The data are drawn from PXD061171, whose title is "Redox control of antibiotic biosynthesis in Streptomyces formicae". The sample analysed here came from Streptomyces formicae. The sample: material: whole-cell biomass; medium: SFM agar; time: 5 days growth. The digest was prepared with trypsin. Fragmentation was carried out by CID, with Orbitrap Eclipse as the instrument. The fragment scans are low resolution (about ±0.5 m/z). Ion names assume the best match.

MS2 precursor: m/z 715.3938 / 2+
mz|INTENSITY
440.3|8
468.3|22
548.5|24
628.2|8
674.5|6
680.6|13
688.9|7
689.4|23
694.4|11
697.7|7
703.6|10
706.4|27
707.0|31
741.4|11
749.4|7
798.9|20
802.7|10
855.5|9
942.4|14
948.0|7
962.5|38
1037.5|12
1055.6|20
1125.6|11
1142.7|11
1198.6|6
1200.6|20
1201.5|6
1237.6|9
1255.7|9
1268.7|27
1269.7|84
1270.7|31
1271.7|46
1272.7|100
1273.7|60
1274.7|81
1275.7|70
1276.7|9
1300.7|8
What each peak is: y6 689.4 | y7 802.7 | y8 962.5 | b1 468.3 | b2 628.2 | b3 741.4 | b4 855.5 | b5 942.4 | b6 1055.6 | b7 1142.7 | b8 1255.7 | b6-H2O 1037.5 | b7-NH3 1125.6 | b8-H2O 1237.6 | a1 440.3 | p-H2O++ 706.4
Possible peptides:
1) [TMTpro]-YC[Carbamidomethyl]INSISLR, almost certain, 99%
Monoisotopic mass: 1428.7720 Da; Error: +0.7 ppm; Explained intensity: 26%; Bond coverage: 8 of 8; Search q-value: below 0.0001